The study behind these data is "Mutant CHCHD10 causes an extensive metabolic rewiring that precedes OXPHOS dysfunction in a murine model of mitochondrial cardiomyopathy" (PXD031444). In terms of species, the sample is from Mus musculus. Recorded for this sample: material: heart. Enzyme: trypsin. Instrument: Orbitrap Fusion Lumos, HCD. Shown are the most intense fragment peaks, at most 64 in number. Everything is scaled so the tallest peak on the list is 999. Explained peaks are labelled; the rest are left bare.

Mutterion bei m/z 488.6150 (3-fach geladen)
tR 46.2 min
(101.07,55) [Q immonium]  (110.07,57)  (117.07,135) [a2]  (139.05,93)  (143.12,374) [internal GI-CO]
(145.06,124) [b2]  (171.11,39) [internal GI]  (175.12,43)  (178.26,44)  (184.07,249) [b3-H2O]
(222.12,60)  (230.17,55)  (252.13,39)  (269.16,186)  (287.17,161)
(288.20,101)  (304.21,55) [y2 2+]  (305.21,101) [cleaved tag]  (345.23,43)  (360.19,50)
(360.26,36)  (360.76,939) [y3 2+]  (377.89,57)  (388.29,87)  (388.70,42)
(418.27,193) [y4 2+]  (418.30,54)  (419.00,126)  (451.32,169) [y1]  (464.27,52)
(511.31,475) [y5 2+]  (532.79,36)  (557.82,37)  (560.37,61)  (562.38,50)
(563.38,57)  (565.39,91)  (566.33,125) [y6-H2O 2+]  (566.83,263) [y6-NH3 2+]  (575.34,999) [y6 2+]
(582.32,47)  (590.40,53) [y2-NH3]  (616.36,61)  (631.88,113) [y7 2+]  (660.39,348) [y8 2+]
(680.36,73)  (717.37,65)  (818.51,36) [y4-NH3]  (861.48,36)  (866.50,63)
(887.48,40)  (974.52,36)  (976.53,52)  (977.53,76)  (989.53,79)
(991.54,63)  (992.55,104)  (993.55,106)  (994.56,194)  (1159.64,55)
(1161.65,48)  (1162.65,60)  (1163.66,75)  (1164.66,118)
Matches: {"GSGIQWDLRK(tmtpro)": "99%"}
Molecular formula: C59[13C]7H107N17[15N]2O18; Theoretical neutral mass: 1462.8217 Da; Precursor error: +1.0 ppm; Explained intensity: 60%; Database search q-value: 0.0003; Protein: NADH dehydrogenase [ubiquinone] iron-sulfur protein 2, mitochondrial (Ndufs2, Q91WD5); Protein's organism: Mus musculus; Neutral mass: 1462.823 Da; Order not shown by the fragments: G1-S2